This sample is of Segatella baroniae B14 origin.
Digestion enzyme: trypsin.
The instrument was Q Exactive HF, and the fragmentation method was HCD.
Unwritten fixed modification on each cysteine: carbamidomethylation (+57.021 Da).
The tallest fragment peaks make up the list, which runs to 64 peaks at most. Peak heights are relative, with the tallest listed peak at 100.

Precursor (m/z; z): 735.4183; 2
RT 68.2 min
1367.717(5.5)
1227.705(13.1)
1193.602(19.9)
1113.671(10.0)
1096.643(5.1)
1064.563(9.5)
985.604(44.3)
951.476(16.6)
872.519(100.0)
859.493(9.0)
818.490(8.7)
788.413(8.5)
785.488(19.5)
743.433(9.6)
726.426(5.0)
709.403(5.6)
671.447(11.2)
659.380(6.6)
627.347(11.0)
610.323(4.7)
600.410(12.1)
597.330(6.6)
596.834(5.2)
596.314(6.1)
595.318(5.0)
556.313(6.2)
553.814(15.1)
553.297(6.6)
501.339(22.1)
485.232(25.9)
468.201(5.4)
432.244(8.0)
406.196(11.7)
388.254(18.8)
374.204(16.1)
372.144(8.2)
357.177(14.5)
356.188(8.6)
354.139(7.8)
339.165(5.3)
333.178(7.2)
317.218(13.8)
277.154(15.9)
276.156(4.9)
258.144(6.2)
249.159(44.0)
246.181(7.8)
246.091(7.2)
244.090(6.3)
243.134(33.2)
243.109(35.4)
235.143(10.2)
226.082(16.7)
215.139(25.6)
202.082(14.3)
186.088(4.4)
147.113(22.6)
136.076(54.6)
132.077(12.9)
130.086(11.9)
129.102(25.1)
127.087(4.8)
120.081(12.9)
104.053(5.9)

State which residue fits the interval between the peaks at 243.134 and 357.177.
The interval measures 114.043 and matches asparagine (N), residue mass 114.043.

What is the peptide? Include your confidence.
IENQISNAVLAAVK
ID confidence: confident, 99%

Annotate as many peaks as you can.
ion	m/z
y9	872.519
y10	985.604
internal NQ	243.109
b2	243.134
b4	485.232
a2	215.139
y1-H2O	129.102
y1	147.113
y5	501.339
y8	785.488
y4	388.254
internal EN-H2O	226.082
b3	357.177
internal SN	202.082
y3	317.218
y12	1227.705
y6	600.410
y1-NH3	130.086
y7	671.447
y11	1113.671
b10-H2O	1064.563
y2	246.181
internal EN	244.090
b3-H2O	339.165
y11-NH3	1096.643
internal NA	186.088
Probably mixed in: YIELYENIVGEK, 2+, precursor 735.38. Ions: y2 276.156, b2 277.154, y3 333.178, b3 406.196, y4 432.244, y7 788.413, y8 951.476, y10 1193.602